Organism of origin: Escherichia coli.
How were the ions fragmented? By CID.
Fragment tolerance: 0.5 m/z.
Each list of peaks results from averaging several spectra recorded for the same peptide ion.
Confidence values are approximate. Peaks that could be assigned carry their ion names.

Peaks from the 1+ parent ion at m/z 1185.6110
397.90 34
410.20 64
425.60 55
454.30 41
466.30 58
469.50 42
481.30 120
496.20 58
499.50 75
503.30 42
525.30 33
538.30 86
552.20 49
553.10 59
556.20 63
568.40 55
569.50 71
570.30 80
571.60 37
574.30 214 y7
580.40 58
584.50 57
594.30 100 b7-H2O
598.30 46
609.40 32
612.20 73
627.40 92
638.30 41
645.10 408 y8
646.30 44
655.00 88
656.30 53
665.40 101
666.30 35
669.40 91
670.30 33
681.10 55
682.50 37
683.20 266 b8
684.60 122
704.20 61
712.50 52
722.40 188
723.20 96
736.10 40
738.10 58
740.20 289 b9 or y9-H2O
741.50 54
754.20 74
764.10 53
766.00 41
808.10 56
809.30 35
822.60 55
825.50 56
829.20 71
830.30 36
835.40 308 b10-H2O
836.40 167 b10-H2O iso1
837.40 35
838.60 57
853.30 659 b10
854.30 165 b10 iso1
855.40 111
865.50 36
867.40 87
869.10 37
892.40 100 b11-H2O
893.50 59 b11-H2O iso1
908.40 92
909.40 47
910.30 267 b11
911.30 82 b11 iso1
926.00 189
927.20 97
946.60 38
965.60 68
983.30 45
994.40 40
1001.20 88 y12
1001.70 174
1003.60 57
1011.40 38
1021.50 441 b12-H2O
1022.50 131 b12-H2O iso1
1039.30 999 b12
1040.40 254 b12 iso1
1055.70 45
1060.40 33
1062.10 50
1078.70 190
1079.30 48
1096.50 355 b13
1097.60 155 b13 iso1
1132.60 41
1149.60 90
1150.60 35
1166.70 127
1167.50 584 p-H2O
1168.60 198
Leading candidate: AIGDAIAAGLGEGA
Probability correct: 99%
Alternatives: none close
Elemental formula: C50H84N14O19
Calculated monoisotopic mass: 1184.6037 Da
Explained intensity: 53%
Bonds covered: 8 of 13
Protein match: Multiphosphoryl transfer protein (fruB, P69811)
Species: Escherichia coli
Residues the ladder does not order: A1-I2, G3-I6, G9-L10